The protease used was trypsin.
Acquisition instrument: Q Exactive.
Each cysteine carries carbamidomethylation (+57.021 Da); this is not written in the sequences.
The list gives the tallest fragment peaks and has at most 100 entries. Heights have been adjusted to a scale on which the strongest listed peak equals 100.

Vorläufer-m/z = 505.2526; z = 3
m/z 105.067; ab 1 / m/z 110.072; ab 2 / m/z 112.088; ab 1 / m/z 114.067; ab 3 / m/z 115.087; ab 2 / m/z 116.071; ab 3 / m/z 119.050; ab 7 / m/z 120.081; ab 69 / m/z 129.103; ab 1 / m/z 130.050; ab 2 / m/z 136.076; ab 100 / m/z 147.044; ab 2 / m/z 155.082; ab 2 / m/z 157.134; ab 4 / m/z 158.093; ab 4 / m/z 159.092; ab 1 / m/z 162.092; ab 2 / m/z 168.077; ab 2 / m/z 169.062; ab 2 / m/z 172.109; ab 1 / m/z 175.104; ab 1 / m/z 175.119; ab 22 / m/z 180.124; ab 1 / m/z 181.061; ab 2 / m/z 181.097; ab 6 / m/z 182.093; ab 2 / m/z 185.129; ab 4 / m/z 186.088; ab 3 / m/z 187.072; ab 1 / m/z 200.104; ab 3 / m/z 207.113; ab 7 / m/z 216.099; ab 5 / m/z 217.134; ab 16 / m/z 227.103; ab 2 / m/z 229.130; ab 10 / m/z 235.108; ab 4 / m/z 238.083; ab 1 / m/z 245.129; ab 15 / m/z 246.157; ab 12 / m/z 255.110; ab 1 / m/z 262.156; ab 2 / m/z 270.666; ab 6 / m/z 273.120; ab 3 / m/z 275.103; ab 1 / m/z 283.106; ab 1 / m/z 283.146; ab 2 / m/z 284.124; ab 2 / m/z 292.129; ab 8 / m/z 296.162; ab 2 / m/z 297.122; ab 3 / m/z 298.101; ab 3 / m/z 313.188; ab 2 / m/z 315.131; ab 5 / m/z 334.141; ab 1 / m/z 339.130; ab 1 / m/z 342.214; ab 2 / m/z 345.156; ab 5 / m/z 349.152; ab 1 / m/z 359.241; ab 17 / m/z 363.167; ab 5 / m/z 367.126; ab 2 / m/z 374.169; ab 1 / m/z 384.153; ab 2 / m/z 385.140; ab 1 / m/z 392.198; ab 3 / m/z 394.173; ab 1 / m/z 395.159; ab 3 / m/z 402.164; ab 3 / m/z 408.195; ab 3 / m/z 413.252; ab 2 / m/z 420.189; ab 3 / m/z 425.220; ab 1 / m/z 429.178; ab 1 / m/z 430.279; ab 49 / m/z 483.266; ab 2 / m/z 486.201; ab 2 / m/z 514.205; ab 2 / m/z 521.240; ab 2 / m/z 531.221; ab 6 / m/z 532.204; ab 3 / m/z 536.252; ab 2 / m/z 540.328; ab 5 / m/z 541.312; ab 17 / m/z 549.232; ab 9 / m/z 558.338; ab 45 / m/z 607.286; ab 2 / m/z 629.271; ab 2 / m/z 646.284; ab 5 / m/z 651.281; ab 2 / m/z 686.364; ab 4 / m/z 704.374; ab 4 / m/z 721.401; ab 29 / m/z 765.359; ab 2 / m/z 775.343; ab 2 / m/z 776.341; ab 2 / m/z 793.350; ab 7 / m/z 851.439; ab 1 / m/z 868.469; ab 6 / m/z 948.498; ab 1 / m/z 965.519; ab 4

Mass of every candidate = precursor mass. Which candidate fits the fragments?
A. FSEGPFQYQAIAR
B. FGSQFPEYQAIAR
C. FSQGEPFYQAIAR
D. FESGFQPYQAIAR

C, that is, FSQGEPFYQAIAR. The matched b and y ions number 9 for A, 10 for B, 16 for C and 8 for D.

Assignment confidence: 0.99
Assignments: {"175.119": "y1", "246.157": "y2", "359.241": "y3", "180.124": "y3++", "430.279": "y4", "558.338": "y5", "721.401": "y6", "868.469": "y7", "965.519": "y8", "483.266": "y8++", "235.108": "b2", "363.167": "b3", "420.189": "b4", "549.232": "b5", "646.284": "b6", "793.350": "b7", "158.093": "y1-NH3", "229.130": "y2-NH3", "342.214": "y3-NH3", "413.252": "y4-NH3", "541.312": "y5-NH3", "704.374": "y6-NH3", "851.439": "y7-NH3", "948.498": "y8-NH3", "345.156": "b3-H2O", "531.221": "b5-H2O", "532.204": "b5-NH3", "775.343": "b7-H2O", "207.113": "a2", "521.240": "a5", "765.359": "a7", "157.134": "int AI-CO", "169.062": "int GE-H2O", "172.109": "int QA-CO", "185.129": "int AI", "186.088": "int QG", "187.072": "int GE", "200.104": "int QA", "216.099": "int SQ", "217.134": "int PF-CO", "227.103": "int EP", "245.129": "int PF", "255.110": "int SQG-H2O", "273.120": "int SQG", "284.124": "int GEP", "292.129": "int YQ", "297.122": "int QGE-H2O", "313.188": "int QAI", "315.131": "int QGE", "374.169": "int EPF", "402.164": "int SQGE", "408.195": "int PFY", "536.252": "int PFYQ", "607.286": "int PFYQA", "112.088": "imm(R-NH3)", "120.081": "imm(F)", "136.076": "imm(Y)"}